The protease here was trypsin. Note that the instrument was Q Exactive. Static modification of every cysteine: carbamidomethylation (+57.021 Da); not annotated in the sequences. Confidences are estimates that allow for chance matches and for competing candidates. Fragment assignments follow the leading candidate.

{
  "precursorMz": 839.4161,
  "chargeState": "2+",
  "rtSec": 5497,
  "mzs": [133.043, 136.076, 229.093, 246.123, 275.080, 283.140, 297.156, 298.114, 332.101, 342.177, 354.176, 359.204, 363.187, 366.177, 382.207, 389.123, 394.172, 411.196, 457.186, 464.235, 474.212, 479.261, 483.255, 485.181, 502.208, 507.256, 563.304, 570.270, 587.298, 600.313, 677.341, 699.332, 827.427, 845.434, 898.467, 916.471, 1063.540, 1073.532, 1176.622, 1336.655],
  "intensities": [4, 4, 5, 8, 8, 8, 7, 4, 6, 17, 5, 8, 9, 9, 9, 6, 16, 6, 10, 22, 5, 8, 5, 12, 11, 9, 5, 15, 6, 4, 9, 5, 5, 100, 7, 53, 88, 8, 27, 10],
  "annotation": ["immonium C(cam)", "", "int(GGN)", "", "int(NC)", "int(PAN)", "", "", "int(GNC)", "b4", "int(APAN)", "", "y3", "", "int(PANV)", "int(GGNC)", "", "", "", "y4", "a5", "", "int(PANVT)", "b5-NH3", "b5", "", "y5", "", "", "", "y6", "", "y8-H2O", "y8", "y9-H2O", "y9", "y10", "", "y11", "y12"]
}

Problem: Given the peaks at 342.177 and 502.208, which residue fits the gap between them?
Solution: The gap amounts to 160.031; the matching residue is cysteine (C) with carbamidomethylation at residue mass 160.031.

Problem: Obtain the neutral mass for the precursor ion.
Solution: Result 1676.818 Da; calc: (m/z − 1.00728) × 2.

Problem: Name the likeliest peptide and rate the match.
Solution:
#1 LGGNCIFAPANVTSEK - high, 99%

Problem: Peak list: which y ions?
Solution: y3, y4, y5, y6, y8, y9, y10, y11 and y12.

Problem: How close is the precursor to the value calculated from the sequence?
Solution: The calculated m/z is 839.4169, so the error is -0.9 ppm.

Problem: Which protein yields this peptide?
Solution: 3-hydroxyacyl-CoA dehydrogenase type-2 (Hsd17b10, O70351), residues 54 to 69.